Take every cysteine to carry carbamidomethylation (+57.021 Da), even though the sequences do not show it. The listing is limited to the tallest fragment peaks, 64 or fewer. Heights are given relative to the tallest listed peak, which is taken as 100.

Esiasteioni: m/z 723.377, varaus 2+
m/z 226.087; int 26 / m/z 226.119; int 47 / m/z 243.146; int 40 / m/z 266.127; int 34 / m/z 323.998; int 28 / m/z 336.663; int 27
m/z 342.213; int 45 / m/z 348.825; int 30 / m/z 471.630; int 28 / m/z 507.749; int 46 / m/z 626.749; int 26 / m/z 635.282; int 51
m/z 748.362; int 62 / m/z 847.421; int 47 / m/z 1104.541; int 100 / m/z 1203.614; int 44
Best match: NKVEQVIAECQK
Confidence in the match: 90%
Formula: C60H104N18O21S; Backbone bonds with an ion: 5 of 11; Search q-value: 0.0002; Measured neutral mass: 1444.739 Da; Order not shown by the fragments: N1-K2, E4-Q5, A8-K12
Fragment assignments: b2-NH3 226.119, b2 243.146, b3 342.213, y5 635.282, y6 748.362, y7 847.421, y9 1104.541, y10 1203.614

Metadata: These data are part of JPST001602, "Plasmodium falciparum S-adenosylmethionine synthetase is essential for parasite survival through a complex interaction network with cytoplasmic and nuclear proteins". The sample: organism: Plasmodium falciparum; strain: NF54; extract: streptavidin pull-down of biotinylated proteins; method: nanoLC-MS/MS Orbitrap Exploris 480 DDA positive mode. The sample was digested using trypsin. MS/MS fragmentation: HCD.